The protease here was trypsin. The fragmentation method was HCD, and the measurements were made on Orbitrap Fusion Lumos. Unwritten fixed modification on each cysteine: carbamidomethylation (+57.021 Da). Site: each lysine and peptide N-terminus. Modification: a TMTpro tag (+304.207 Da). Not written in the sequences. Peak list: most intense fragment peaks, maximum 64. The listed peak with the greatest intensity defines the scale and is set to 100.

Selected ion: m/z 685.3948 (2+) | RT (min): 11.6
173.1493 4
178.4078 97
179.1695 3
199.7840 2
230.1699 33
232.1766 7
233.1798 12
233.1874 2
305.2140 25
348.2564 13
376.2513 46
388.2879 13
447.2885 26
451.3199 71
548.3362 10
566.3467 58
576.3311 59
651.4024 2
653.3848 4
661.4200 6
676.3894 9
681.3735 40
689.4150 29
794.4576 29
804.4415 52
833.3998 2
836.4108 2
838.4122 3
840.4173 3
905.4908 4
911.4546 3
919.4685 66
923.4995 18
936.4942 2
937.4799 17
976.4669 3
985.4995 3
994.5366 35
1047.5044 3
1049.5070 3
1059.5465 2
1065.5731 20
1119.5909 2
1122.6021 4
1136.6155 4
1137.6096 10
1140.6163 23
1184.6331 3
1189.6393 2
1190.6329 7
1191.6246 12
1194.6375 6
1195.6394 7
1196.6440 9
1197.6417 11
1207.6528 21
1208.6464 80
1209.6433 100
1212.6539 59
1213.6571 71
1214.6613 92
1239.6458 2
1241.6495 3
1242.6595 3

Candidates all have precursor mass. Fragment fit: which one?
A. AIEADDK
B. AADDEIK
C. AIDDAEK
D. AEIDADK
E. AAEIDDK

Option E. In terms of matched b and y ions, the counts are 8 for A, 6 for B, 5 for C, 6 for D and 12 for E.

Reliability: 0.99
Peak assignments: 305.2140 (intact tag), 348.2564 (a1+), 376.2513 (b1+), 447.2885 (b2+), 451.3199 (y1+), 548.3362 (a3+), 566.3467 (y2+), 576.3311 (b3+), 661.4200 (a4+), 676.3894 (parent-H2O++), 681.3735 (y3+), 689.4150 (b4+), 794.4576 (y4+), 804.4415 (b5+), 905.4908 (y5-H2O+), 919.4685 (b6+), 923.4995 (y5+), 994.5366 (y6+)